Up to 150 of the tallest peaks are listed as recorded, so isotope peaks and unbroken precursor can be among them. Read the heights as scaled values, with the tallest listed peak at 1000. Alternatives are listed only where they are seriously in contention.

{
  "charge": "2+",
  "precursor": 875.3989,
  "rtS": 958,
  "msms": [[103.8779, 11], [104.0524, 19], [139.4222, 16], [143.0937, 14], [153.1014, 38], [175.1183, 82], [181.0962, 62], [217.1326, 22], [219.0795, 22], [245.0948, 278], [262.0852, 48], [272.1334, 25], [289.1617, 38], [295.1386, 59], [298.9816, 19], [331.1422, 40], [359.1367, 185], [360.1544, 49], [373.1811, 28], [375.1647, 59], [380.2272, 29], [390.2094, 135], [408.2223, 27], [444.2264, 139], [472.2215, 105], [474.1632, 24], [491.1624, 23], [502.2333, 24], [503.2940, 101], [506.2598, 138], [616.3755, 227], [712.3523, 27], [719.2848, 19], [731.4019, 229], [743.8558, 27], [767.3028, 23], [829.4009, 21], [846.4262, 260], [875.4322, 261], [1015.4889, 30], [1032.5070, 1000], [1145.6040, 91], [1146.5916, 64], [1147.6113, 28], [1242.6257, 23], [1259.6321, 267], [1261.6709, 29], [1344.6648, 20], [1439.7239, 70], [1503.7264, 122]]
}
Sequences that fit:
1. MDPM[+15.9949]NIWDDIITNR: 95%
Calculated monoisotopic mass: 1748.7862 Da | Explained intensity: 74% | Bond coverage: 11 of 13
Peak identities:
104.0524	immonium M
175.1183	y1
219.0795	a2
245.0948	int(PM[+15.9949])
262.0852	int(M[+15.9949]N)
272.1334	y2-NH3
289.1617	y2
359.1367	int(PM[+15.9949]N)
373.1811	y3-NH3
390.2094	y3
472.2215	int(PM[+15.9949]NI)
474.1632	int(DPM[+15.9949]N)
491.1624	b4
503.2940	y4
616.3755	y5
731.4019	y6
743.8558	y12-NH3^2+
829.4009	y7-NH3
846.4262	y7
1015.4889	y8-NH3
1032.5070	y8
1145.6040	y9
1259.6321	y10
1439.7239	y12-CH4SO
1503.7264	y12

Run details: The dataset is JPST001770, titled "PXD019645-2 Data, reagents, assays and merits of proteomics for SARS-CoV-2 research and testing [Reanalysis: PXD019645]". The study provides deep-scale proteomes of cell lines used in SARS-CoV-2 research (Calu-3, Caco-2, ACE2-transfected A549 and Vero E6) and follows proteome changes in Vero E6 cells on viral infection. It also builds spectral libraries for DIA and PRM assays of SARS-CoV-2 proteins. Protease for the digest: trypsin. Instrument | Orbitrap Fusion Lumos.